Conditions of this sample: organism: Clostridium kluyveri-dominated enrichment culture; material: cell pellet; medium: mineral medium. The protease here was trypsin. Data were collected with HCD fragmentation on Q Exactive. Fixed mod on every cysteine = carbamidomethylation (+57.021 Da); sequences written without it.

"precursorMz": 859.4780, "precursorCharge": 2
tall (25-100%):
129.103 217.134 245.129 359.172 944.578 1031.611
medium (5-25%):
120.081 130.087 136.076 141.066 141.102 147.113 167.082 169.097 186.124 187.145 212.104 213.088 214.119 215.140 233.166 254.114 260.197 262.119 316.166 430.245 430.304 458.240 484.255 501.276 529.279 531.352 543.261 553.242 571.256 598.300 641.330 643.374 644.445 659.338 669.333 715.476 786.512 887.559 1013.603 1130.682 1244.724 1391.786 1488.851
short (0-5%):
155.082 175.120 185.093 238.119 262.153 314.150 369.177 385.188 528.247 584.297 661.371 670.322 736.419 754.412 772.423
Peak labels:
- 147.11: y1
- 260.20: y2
- 430.30: y4
- 531.35: y5
- 715.48: y7
- 786.51: y8
- 887.56: y9
- 944.58: y10
- 1031.61: y11
- 1130.68: y12
- 1244.72: y13
- 1391.79: y14
- 1488.85: y15
- 129.10: y1-H2O
- 130.09: y1-NH3
- 1013.60: y11-H2O
- 736.42: y15-NH3(2+)
- 141.07: b2-H2O
- 212.10: b3-H2O
- 571.26: b6-NH3
- 669.33: b7-H2O
- 670.32: b7-NH3
- 141.10: int AP-CO
- 169.10: int AP
- 186.12: int NV-CO
- 187.15: int LT-CO
- 214.12: int NV
- 215.14: int LT
- 217.13: int PF-CO
- 245.13: int PF
- 262.12: int FN
- 316.17: int APF
- 359.17: int PFN
- 458.24: int PFNV
- 120.08: imm. F
Likeliest peptide: ASAPFNVSGTAALTGILK (high, 99%)
Modifications: none; Chemical formula: C77H128N20O24; Matched intensity: 77%; Bond coverage: 13 of 17; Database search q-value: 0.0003; Observed mass: 1716.941 Da